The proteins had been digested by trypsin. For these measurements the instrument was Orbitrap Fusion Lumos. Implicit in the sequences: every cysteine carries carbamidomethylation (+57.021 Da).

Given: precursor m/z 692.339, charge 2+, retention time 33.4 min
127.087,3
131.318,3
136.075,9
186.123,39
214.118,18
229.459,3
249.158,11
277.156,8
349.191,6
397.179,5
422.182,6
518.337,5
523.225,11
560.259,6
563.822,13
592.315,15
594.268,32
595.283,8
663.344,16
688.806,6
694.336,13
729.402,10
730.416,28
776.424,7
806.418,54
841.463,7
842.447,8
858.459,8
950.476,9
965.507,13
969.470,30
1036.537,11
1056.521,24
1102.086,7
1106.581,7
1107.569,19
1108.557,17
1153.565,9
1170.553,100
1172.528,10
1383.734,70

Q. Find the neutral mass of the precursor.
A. Neutral mass = 2 × (m/z − 1.00728) = 1382.663 Da.

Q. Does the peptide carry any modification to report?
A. The answer is no.

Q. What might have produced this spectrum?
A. NVNSYLVATCSR [0.99]

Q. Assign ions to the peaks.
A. imm Y 136.075 | a2 186.123 | b2 214.118 | internal YL-CO 249.158 | internal YL 277.156 | b4-H2O 397.179 | y3 422.182 | y4 523.225 | y5 594.268 | y7 806.418 | y8 969.470 | y9 1056.521 | y10 1170.553

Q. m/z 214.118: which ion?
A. m/z 214.118 is due to b2, that is, the first 2 residues (NV), charge 1+.

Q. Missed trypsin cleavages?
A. None were missed.

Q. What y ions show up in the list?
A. y3, y4, y5, y7, y8, y9 and y10.